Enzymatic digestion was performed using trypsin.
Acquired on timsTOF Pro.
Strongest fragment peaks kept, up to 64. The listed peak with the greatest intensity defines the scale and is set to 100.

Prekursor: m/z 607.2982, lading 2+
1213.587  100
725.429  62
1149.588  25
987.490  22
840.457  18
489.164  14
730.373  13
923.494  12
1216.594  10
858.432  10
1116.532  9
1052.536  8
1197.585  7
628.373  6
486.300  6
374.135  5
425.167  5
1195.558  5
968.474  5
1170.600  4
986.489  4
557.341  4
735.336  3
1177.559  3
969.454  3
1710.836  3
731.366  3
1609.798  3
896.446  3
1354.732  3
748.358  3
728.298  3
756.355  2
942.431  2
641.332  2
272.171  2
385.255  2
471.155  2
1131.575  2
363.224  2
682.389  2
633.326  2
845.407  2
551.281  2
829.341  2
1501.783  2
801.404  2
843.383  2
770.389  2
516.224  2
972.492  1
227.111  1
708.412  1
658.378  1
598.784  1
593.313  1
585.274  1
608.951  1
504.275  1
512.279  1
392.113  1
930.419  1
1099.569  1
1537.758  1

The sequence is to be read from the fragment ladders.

The precursor, m/z 607.2982 with charge state 2+, has neutral mass 1212.582 Da.

y series, read from the C-terminus, beginning at water plus a proton (19.018):
y2 272.171: +253.153 = tentatively P + R, order unknown
y3 385.255: +113.084 = L/I
y4 486.300: +101.045 = T
y5 557.341: +71.041 = A
y6 628.373: +71.032 = A
y7 725.429: +97.056 = P
y8 840.457: +115.028 = D
y9 987.490: +147.033 = M(+15.99)
y10 1116.532: +129.042 = E
Final y -> MH+: 97.06 = P

Take a proton (1.007) as the start and read the b series from the N-terminus:
b ion 374.135: +373.128 = unidentified residues
b ion 489.164: +115.029 = D
b ion 728.298: +239.134 = unidentified residues
b ion 829.341: +101.043 = T
b ion 942.431: +113.090 = L/I
The last b ion falls 253.15 short of MH+ minus water, which corresponds to tentatively P + R, order unknown

What the steps support is PEM[+15.9949]DPAATL[gap 253.153]; they leave the rest open. I and L are not distinguished.

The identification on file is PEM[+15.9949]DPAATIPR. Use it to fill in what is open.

PR accounts for the 253.153 gap (calc. 253.154).
Calculated mass 1212.581 Da; observed 1212.582 Da.

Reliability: 99%
Assignments: 272.171 [y2], 363.224 [y7^2], 374.135 [b3], 385.255 [y3], 392.113 [int. EM[+15.9949]D], 425.167 [b4-64], 471.155 [b4-18], 486.300 [y4], 489.164 [b4], 557.341 [y5], 598.784 [prec-17^2], 628.373 [y6], 708.412 [y7-17], 725.429 [y7], 728.298 [b7], 829.341 [b8], 840.457 [y8], 923.494 [y9-64], 942.431 [b9], 987.490 [y9], 1052.536 [y10-64], 1116.532 [y10], 1213.587 [prec]